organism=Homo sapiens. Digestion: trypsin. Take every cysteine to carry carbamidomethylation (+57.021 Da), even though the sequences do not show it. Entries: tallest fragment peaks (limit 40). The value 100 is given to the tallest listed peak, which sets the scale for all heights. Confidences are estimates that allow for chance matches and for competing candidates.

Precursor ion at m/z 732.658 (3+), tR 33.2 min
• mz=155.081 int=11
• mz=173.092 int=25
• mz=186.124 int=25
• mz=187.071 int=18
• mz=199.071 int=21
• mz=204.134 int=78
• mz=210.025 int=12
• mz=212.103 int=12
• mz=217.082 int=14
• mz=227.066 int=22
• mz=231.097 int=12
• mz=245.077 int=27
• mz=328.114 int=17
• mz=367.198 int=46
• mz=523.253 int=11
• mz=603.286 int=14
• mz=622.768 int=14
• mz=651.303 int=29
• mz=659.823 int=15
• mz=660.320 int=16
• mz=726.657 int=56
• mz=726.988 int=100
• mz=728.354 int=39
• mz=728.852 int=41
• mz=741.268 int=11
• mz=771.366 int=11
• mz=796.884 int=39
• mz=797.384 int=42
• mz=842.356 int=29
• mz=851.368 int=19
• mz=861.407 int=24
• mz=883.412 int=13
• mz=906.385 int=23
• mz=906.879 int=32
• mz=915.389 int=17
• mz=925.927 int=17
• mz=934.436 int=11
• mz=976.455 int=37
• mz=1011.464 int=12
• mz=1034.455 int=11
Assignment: EDTEEHHLRDYFEQYGK (near certain, 99%)
Modified residues: none | Formula: C96H134N26O34 | Explained intensity: 86% | Bonds covered: 12 of 16 | Order not fixed by the main ion series: E1-D2, R9-D10, F12-E13, G16-K17
Identified fragments:
• mz=155.081 int=11 (?)
• mz=173.092 int=25 (?)
• mz=186.124 int=25 (y2-H2O+)
• mz=187.071 int=18 (?)
• mz=199.071 int=21 (?)
• mz=204.134 int=78 (y2+)
• mz=210.025 int=12 (?)
• mz=212.103 int=12 (?)
• mz=217.082 int=14 (a2+)
• mz=227.066 int=22 (b2-H2O+)
• mz=231.097 int=12 (TE internal)
• mz=245.077 int=27 (b2+)
• mz=328.114 int=17 (b3-H2O+)
• mz=367.198 int=46 (y3+)
• mz=523.253 int=11 (?)
• mz=603.286 int=14 (y9++)
• mz=622.768 int=14 (b10-H2O++)
• mz=651.303 int=29 (y15+++)
• mz=659.823 int=15 (y10++)
• mz=660.320 int=16 (y10++ isotope)
• mz=726.657 int=56 (parent-H2O+++)
• mz=726.988 int=100 (parent-NH3+++)
• mz=728.354 int=39 (y11++)
• mz=728.852 int=41 (y11++ isotope)
• mz=741.268 int=11 (b6+)
• mz=771.366 int=11 (y6+)
• mz=796.884 int=39 (y12++)
• mz=797.384 int=42 (y12++ isotope)
• mz=842.356 int=29 (b13-H2O++)
• mz=851.368 int=19 (b13++)
• mz=861.407 int=24 (y13++)
• mz=883.412 int=13 (?)
• mz=906.385 int=23 (b14-H2O++)
• mz=906.879 int=32 (b14-NH3++)
• mz=915.389 int=17 (b14++)
• mz=925.927 int=17 (y14++)
• mz=934.436 int=11 (y7+)
• mz=976.455 int=37 (y15++)
• mz=1011.464 int=12 (?)
• mz=1034.455 int=11 (?)